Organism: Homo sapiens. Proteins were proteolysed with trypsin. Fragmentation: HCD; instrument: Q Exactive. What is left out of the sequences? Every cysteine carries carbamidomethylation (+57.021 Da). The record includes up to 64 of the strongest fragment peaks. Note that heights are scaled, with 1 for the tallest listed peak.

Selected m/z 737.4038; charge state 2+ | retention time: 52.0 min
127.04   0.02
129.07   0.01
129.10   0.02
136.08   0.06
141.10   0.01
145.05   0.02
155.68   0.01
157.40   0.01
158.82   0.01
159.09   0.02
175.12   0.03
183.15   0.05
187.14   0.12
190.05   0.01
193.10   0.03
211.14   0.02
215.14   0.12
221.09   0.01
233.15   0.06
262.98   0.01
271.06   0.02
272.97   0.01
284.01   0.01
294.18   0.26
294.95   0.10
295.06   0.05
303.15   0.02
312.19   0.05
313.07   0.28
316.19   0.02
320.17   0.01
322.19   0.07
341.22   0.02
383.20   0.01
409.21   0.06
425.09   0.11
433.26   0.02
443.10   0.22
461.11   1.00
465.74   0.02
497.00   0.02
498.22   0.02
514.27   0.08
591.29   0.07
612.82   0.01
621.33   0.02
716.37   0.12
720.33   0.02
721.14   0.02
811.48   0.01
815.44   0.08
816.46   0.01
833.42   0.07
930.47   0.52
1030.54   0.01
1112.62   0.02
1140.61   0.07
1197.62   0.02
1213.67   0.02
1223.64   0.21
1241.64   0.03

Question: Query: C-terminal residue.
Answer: Threonine, T.

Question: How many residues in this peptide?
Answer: Residue count: 13.

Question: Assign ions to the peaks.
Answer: imm Y = 136.08 | y2-H2O = 215.14 | y2 = 233.15 | int. PLT-H2O = 294.18 | b2-NH3 = 303.15 | int. PLT = 312.19 | y3-H2O = 316.19 | b2 = 320.17 | b3 = 433.26 | b8 2+ = 465.74 | b9 2+ = 514.27 | b11-NH3 2+ = 612.82 | b11 2+ = 621.33 | b6 = 716.37 | b7 = 815.44 | b8 = 930.47 | a10 = 1112.62 | b10 = 1140.61 | a11 = 1213.67 | b11-H2O = 1223.64 | b11 = 1241.64

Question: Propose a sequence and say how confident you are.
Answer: YRIPADVDPLTIT
Probability correct: 0.99